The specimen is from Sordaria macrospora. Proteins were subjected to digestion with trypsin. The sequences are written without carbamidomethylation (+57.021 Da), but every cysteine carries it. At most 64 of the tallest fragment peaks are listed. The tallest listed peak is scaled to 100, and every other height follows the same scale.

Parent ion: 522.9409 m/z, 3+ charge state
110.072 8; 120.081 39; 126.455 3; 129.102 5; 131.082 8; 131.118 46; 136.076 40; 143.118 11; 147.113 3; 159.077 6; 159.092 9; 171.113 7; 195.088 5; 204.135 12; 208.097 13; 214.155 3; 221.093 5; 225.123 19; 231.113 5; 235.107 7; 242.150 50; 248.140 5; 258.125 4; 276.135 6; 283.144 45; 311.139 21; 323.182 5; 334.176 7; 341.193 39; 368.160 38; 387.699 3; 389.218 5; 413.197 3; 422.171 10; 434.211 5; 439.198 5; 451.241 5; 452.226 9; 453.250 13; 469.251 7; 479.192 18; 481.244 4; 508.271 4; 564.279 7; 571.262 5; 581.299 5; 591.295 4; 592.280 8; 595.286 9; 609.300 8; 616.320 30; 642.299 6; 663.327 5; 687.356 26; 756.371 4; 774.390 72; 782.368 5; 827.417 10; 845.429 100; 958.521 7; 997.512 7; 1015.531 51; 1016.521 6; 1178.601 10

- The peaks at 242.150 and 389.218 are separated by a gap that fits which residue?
  The gap is 147.068, which matches phenylalanine (F), residue mass 147.068.

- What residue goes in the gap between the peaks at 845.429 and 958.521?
  The observed gap, 113.092, agrees with the residue mass of leucine or isoleucine (L/I), 113.084.

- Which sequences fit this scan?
  LQFYGIASAFQHGK
Conf.: 0.99

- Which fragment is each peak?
  147.113 y_1; 204.135 y_2; 341.193 y_3; 469.251 y_4; 616.320 y_5; 687.356 y_6; 774.390 y_7; 387.699 y_7^2+; 845.429 y_8; 958.521 y_9; 1015.531 y_10; 508.271 y_10^2+; 1178.601 y_11; 663.327 y_12^2+; 242.150 b_2; 389.218 b_3; 609.300 b_5; 129.102 y_1-18; 323.182 y_3-18; 451.241 y_4-18; 452.226 y_4-17; 756.371 y_7-18; 827.417 y_8-18; 997.512 y_10-18; 225.123 b_2-17; 591.295 b_5-18; 592.280 b_5-17; 214.155 a_2; 131.082 int(AS-28); 143.118 int(GI-28); 159.077 int(AS); 171.113 int(GI); 195.088 int(HG); 221.093 int(YG); 248.140 int(QF-28); 276.135 int(QF); 283.144 int(FY-28); 311.139 int(FY); 334.176 int(YGI); 368.160 int(FYG); 413.197 int(FQH); 439.198 int(QFY); 481.244 int(FYGI); 110.072 immonium H; 120.081 immonium F; 136.076 immonium Y

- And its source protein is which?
  DNA ligase (SMACR_00082, A0A8S8ZKB7), residues 27 to 40.

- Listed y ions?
  y1, y2, y3, y4, y5, y6, y7, y8, y9, y10, y11 and y12.

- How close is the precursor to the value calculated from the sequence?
  The expected m/z is 522.9403, making the error +1.2 ppm.